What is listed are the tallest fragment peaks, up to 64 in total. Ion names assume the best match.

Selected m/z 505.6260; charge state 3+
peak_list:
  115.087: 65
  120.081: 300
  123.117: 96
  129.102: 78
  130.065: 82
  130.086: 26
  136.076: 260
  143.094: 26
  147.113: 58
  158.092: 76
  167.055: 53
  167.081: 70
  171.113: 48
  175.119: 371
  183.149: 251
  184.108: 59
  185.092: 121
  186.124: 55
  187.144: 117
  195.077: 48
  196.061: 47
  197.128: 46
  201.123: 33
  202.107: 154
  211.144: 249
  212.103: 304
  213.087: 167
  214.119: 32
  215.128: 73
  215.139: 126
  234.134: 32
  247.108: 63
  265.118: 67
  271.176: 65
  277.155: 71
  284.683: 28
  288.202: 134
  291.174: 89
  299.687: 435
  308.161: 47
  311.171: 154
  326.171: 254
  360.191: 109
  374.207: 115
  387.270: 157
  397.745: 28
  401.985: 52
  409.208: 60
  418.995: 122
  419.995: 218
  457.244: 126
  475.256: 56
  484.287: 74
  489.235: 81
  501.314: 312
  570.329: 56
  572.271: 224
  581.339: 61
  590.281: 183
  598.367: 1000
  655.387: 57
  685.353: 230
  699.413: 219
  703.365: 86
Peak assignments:
175.119	y1
288.202	y2
387.270	y3
501.314	y4
598.367	y5
299.687	y5^2
699.413	y6
213.087	b2
326.171	b3
489.235	b4
590.281	b5
703.365	b6
158.092	y1-17
271.176	y2-17
484.287	y4-17
581.339	y5-17
291.174	y5-17^2
397.745	y7-18^2
195.077	b2-18
308.161	b3-18
572.271	b5-18
685.353	b6-18
185.092	a2
183.149	internal PI-28
184.108	internal PN-28
186.124	internal NV-28
187.144	internal TI-28
197.128	internal TI-18
211.144	internal PI
212.103	internal PN
214.119	internal NV
215.139	internal TI
247.108	internal YT-18
265.118	internal YT
277.155	internal IY
311.171	internal PNV
374.207	internal PIY
475.256	internal PIYT
136.076	immonium Y
Assignment: DPIYTIITPNVLR
Confidence: very strong
Elemental formula: C70H115N17O20
Monoisotopic mass: 1513.8504 Da
Intensity explained: 76%
Cleavages seen: 11 of 12
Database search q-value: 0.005
Specificity: one end was not made by the enzyme
Order not fixed by the main ion series: D1-P2

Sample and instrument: The peptides come from proteins digested with trypsin. How were the spectra acquired? On Q Exactive, using HCD.